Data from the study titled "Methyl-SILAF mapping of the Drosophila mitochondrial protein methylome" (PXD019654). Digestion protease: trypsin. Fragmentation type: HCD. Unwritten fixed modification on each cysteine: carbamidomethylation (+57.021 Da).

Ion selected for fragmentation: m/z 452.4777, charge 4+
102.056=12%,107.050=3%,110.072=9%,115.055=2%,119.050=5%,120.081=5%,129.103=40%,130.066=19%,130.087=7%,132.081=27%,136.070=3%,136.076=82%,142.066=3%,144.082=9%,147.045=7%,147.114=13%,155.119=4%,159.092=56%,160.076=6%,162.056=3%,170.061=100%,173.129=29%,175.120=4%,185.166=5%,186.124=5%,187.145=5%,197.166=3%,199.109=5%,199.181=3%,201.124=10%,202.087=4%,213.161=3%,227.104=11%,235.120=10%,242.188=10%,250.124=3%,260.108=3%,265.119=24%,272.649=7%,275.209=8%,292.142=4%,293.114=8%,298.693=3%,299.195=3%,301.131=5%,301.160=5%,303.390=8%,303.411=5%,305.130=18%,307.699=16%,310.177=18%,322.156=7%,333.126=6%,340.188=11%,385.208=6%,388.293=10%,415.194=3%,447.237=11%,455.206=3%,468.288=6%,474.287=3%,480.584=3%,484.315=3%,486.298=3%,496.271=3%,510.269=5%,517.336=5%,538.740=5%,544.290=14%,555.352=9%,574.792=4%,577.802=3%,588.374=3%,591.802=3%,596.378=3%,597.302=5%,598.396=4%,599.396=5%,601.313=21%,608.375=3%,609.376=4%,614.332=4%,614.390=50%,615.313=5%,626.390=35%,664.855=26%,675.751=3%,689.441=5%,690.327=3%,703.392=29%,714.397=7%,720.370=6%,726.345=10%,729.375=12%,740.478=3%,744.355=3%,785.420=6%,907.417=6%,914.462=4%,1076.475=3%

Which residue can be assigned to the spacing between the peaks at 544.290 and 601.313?
With a residue mass of 57.021, glycine (G) matches the gap of 57.023.

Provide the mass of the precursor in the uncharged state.
Take the m/z, subtract 1.00728, multiply what remains by 4, and you get 1805.882 Da.

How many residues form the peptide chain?
14 residues.

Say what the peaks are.
mz,ion
147.114,y1
310.177,y2
447.237,y3
544.290,y4
272.649,y4^2+
601.313,y5
301.160,y5^2+
714.397,y6
614.332,y10^2+
664.855,y11^2+
729.375,y12^2+
129.103,y1-H2O
130.087,y1-NH3
720.370,y12-H2O^2+
1076.475,b8-NH3
538.740,b8-NH3^2+
322.156,a2
292.142,int(GPH)
415.194,int(REE)
455.206,int(GPHY)
102.056,E immonium
110.072,H immonium
136.076,Y immonium
159.092,W immonium

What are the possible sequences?
WYETVREELGPHYK
Confidence: 99%
Not ruled out: none